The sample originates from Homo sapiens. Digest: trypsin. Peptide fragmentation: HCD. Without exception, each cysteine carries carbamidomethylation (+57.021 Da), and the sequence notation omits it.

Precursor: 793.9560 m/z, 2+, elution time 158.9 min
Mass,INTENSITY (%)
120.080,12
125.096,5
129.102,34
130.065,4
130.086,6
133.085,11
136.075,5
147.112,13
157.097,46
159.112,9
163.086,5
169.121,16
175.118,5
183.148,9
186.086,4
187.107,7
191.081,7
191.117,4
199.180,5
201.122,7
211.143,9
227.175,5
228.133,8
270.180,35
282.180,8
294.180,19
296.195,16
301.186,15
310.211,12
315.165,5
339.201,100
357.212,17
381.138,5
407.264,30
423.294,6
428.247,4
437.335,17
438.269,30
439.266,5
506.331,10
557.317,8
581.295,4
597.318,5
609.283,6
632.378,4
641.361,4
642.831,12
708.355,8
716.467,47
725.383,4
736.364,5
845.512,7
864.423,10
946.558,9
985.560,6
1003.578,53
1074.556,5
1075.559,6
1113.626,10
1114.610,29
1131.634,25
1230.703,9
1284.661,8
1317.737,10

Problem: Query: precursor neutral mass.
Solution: Computed: 1585.897 Da. Method: (m/z − 1.00728) × 2.

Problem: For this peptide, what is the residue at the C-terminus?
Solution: Lysine, K.

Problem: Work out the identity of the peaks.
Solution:
147.112,y1
294.180,y2
407.264,y3
506.331,y4
716.467,y6
845.512,y7
946.558,y8
1003.578,y9
1131.634,y10
1230.703,y11
1317.737,y12
157.097,b1
270.180,b2
357.212,b3
641.361,b6
130.086,y1-NH3
985.560,y9-H2O
1113.626,y10-H2O
1114.610,y10-NH3
557.317,y10-H2O²⁺
339.201,b3-H2O
438.269,b4-H2O
725.383,b7-NH3
129.102,a1
159.112,internal SV-CO
183.148,internal PL-CO
186.086,internal QG
187.107,internal SV
201.122,internal LS
211.143,internal PL
228.133,internal VQ
310.211,internal PLV
315.165,internal SVQ
423.294,internal PLVL
428.247,internal LSVQ
120.080,immonium F

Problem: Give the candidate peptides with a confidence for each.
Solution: {"(+43.01)-ILSVQGTEPLVLFK": "secure"}